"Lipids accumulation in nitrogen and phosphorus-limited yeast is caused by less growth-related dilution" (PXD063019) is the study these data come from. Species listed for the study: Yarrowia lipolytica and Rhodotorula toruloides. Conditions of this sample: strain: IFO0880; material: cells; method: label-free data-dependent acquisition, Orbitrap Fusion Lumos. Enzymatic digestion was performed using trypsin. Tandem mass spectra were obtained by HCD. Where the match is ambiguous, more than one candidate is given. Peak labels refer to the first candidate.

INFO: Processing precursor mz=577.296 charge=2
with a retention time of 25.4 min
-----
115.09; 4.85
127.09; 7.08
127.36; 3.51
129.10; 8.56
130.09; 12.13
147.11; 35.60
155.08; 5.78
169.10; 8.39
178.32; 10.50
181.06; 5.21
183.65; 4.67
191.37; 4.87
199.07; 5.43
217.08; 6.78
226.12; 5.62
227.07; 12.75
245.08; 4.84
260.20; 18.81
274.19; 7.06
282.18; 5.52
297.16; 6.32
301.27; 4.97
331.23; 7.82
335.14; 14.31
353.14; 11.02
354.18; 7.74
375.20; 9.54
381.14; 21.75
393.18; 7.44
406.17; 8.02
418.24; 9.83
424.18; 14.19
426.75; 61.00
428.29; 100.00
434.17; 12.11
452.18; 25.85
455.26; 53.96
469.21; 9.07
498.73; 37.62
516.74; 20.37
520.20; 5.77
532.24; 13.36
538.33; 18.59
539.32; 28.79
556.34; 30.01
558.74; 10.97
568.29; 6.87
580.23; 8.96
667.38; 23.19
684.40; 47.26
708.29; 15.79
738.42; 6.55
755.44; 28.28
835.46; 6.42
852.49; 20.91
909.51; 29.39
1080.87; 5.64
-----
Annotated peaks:
* 127.09 = internal GP-CO
* 129.10 = y1-H2O
* 130.09 = y1-NH3
* 147.11 = y1
* 155.08 = internal GP
* 169.10 = internal PA
* 217.08 = a2
* 226.12 = internal QP
* 227.07 = b2-H2O
* 245.08 = b2
* 260.20 = y2
* 282.18 = internal PAL
* 297.16 = internal PAQ
* 331.23 = y3
* 354.18 = internal QQP
* 381.14 = b4-H2O
* 418.24 = y8-NH3(2+)
* 426.75 = y8(2+)
* 428.29 = y4
* 452.18 = b5-H2O
* 455.26 = y9(2+)
* 539.32 = y5-NH3
* 556.34 = y5
* 568.29 = p-H2O(2+)
* 580.23 = b6-H2O
* 667.38 = y6-NH3
* 684.40 = y6
* 708.29 = b7-H2O
* 738.42 = y7-NH3
* 755.44 = y7
* 835.46 = y8-NH3
* 852.49 = y8
* 909.51 = y9
Candidate: EDGPAQQPALK (0.99)
PTMs: none
Monoisotopic mass: 1152.5775 Da
From protein: BY PROTMAP: gi|647399992|emb|CDR45043.1| RHTO0S10e04456g1_1 [Rhodosporidium toruloides] (FGENESH: predicted gene_6.222, A0A0K3CCG6)
Stretches of unproven order: E1-D2